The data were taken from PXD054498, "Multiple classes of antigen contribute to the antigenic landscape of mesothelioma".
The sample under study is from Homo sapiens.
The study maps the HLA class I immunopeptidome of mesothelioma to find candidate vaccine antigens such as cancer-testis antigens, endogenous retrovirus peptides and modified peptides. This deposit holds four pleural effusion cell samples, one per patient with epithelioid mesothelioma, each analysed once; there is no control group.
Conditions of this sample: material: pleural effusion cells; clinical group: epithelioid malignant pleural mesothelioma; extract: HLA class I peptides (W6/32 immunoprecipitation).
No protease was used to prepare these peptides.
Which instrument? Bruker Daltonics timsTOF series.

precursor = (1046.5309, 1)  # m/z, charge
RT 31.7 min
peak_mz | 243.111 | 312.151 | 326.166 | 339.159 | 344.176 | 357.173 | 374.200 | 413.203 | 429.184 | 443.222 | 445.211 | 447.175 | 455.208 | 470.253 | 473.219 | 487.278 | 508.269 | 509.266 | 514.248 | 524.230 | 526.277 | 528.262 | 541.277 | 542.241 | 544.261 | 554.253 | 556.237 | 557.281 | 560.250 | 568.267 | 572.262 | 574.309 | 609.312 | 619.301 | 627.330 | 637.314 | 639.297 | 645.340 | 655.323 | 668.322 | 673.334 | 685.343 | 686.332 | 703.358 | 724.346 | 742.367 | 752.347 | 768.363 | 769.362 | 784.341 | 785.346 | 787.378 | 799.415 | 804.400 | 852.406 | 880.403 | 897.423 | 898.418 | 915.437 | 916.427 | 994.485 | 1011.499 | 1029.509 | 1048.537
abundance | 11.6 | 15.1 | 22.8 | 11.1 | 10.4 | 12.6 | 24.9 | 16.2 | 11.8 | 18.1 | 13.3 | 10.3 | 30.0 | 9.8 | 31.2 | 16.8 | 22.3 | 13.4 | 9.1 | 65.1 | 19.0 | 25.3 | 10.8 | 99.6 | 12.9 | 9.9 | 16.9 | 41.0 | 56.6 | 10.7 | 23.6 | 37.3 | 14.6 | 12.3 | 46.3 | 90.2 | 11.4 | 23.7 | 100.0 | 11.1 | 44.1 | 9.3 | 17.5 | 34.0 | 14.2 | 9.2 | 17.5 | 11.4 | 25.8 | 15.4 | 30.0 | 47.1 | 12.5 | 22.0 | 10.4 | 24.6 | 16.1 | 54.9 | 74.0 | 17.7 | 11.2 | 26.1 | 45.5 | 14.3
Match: ETIESINQL
Estimated confidence: 99%
PTMs: none
Calculated monoisotopic mass: 1045.5292 Da
Mass error: -5.3 ppm
Neutral mass: 1045.524 Da
Marked peaks: {"243.111": "int(NQ)", "344.176": "b3", "374.200": "y3", "443.222": "int(SINQ)", "455.208": "b4-H2O", "470.253": "y4-NH3", "473.219": "b4", "487.278": "y4", "542.241": "b5-H2O", "557.281": "y5-NH3", "560.250": "b5", "574.309": "y5", "645.340": "a6", "655.323": "b6-H2O", "673.334": "b6", "685.343": "y6-H2O", "686.332": "y6-NH3", "703.358": "y6", "769.362": "b7-H2O", "787.378": "b7", "799.415": "y7-NH3", "897.423": "b8-H2O", "898.418": "b8-NH3", "915.437": "b8", "916.427": "b8 isotope", "1029.509": "precursor-NH3"}